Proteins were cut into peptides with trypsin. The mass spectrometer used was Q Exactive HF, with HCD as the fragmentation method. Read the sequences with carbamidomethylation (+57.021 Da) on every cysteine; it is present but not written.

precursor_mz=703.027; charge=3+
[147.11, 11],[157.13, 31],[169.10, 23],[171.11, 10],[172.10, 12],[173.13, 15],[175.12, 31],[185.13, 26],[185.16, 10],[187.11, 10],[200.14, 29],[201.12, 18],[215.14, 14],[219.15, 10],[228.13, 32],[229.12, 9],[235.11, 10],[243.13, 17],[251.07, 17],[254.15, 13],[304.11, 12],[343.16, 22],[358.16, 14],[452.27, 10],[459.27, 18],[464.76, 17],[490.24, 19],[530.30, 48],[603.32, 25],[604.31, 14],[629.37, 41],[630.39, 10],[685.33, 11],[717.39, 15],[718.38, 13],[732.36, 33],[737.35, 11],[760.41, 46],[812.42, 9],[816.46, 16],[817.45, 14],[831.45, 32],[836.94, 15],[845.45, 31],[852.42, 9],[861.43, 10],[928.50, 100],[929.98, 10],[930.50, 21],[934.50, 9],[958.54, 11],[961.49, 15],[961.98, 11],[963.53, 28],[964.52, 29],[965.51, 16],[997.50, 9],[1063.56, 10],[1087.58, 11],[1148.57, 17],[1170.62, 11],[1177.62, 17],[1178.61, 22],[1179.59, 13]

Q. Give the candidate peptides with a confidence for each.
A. LEDAVGLGGFGYPAMVAVNAR [0.99]

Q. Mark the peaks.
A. 175.12 = y1 | 215.14 = a2 | 228.13 = internal AVG | 243.13 = b2 | 343.16 = internal DAVG | 358.16 = b3 | 459.27 = y4 | 464.76 = y9 2+ | 530.30 = y5 | 629.37 = y6 | 760.41 = y7 | 812.42 = b9 | 831.45 = y8 | 928.50 = y9 | 997.50 = y20 2+

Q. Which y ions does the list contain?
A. y1, y4, y5, y6, y7, y8, y9 and y20.